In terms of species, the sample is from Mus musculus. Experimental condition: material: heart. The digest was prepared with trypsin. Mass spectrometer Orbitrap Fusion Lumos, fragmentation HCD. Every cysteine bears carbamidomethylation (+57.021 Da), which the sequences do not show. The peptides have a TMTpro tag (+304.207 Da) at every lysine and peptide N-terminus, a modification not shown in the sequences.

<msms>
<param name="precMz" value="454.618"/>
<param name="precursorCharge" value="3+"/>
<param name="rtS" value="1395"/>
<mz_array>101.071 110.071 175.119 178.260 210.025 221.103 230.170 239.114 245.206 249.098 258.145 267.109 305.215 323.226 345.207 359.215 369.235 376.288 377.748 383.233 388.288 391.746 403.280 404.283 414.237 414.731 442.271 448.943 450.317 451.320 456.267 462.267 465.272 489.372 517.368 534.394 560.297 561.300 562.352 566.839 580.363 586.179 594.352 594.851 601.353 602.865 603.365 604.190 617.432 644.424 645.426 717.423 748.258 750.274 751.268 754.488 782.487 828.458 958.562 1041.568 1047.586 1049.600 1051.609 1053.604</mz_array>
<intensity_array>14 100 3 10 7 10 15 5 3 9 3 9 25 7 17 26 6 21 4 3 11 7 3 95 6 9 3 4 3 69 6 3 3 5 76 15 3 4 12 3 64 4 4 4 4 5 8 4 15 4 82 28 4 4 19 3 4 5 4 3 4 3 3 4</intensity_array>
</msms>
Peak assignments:
451.320	y1
580.363	y2
717.423	y3
359.215	y3^2
517.368	b2
645.426	b4
782.487	b5
391.746	b5^2
456.267	b6^2
562.352	y2-H2O
828.458	y5-NH3
414.237	y5-H2O^2
414.731	y5-NH3^2
489.372	a2
617.432	a4
754.488	a5
448.943	p-NH3^3
239.114	int HE-CO
249.098	int HE-H2O
267.109	int HE
110.071	H immonium
305.215	cleaved tag
Possible peptides:
* LVAGHEK (confidence 70%)
* VLAGHEK (confidence 20%)
Observed mass: 1360.832 Da